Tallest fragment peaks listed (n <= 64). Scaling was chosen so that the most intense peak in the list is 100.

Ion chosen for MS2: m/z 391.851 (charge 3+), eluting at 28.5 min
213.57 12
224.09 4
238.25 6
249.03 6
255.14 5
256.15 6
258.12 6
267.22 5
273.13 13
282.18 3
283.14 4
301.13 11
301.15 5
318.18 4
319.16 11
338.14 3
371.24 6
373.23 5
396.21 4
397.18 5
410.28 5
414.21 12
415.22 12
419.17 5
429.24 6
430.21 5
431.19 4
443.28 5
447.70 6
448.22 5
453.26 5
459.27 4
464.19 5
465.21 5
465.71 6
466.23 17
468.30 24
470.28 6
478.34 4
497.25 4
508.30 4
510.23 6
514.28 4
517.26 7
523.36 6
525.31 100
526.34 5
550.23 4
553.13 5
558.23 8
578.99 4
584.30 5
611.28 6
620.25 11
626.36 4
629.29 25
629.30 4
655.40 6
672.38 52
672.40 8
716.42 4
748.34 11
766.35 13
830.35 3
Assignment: MLYHYFGDK (99%)
Formula: C56H76N12O14S | Calculated mass: 1172.5325 Da | Intensity explained: 17% | Bonds covered: 5 of 8 | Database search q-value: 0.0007 | Protein: TetR-family transcriptional regulator (CCNA_02691, A0A0H3CAH4) | Organism: Caulobacter vibrioides | Residues the ladder does not order: M1-L2, G7-K9
Fragment matches: y3 319.16; y4 466.23; y5 629.30; y6 766.35; y7++ 465.21; b4++ 273.13; y3-H2O 301.15; y4-H2O 448.22; y5-H2O 611.28; y6-H2O 748.34; b7-H2O++ 447.70

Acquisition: In terms of species, the sample is from Caulobacter vibrioides NA1000. Conditions of this sample: strain: NA1000; material: whole cells. Proteolysis was carried out with trypsin. The instrument used was timsTOF Pro.